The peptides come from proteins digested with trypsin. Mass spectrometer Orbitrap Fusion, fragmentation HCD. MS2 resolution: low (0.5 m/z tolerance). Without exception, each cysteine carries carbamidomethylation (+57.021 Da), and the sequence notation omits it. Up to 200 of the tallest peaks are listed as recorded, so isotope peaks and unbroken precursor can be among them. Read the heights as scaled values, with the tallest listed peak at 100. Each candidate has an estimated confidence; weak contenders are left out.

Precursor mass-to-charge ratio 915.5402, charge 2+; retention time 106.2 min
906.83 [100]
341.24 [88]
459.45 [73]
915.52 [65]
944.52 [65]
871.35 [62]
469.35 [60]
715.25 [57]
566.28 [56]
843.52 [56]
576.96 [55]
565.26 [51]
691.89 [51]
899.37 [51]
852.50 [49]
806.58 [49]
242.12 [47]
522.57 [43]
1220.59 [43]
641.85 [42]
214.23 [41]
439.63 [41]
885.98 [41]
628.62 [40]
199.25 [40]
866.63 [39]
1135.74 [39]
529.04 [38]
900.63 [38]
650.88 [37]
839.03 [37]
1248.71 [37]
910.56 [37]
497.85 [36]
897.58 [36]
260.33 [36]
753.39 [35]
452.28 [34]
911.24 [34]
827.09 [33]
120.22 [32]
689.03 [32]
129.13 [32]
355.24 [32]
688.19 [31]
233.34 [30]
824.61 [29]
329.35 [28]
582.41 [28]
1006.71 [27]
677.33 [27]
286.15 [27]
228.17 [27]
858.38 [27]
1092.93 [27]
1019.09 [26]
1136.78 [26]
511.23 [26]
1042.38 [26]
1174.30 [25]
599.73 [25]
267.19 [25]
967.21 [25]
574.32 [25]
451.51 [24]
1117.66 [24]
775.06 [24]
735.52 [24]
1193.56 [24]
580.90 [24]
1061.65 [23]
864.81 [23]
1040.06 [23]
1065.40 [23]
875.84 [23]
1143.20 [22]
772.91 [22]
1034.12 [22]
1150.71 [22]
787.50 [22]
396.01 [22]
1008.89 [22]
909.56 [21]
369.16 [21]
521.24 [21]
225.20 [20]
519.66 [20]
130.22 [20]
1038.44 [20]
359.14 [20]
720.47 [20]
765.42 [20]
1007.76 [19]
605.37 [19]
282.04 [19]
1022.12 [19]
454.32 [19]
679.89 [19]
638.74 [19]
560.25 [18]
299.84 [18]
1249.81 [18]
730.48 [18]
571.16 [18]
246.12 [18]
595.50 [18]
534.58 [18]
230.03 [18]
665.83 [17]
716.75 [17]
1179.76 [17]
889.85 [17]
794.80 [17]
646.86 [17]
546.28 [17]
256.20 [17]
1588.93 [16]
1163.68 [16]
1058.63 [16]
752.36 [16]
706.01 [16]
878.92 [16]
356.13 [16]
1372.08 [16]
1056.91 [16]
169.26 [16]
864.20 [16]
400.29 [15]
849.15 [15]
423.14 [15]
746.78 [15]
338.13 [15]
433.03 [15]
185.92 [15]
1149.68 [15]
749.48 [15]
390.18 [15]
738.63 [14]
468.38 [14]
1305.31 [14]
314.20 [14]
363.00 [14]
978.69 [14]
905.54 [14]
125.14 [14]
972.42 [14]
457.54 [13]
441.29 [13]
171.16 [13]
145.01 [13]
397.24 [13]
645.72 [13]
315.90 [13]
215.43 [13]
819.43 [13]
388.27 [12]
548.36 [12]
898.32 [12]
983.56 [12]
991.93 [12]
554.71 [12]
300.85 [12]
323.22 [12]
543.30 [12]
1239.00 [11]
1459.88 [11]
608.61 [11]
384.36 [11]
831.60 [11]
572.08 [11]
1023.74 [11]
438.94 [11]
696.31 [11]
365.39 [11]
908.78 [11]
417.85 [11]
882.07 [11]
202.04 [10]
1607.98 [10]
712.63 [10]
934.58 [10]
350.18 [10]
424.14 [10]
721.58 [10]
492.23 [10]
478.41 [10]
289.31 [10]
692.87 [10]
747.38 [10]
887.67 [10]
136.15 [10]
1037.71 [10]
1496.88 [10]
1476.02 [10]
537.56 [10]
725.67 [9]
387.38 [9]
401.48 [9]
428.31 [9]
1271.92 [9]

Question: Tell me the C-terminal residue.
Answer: Residue: lysine (K).

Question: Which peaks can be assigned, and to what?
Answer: y2 260.33; y4 459.45; y6 735.52; y7 806.58; y8 905.54; y10 1135.74; y11 1248.71; y13 1476.02; y14 1588.93; b2 242.12; b3 355.24; b4 469.35; b5 582.41; b7 824.61; y1-H2O 129.13; b2-NH3 225.20; b4-NH3 452.28; a2 214.23; a4 or y4-H2O 441.29; y9 or b9-H2O 1006.71; prec-H2O++ 906.83; Imm-Y 136.15; y10 iso1 1136.78; y11 iso1 1249.81

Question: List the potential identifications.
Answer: QLLNLIETVALYQAIK
Probability: 0.98
Alternatives: none close

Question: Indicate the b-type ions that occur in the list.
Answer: b2, b3, b4, b5 and b7.

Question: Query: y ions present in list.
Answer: y2, y4, y6, y7, y8, y10, y11, y13 and y14.

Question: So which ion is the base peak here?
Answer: m/z: 906.83 | Ion: prec-H2O++ | Description: the whole peptide after loss of water

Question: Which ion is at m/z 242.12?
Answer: m/z 242.12 is assigned as b2, that is, the first 2 residues (QL), charge 1+.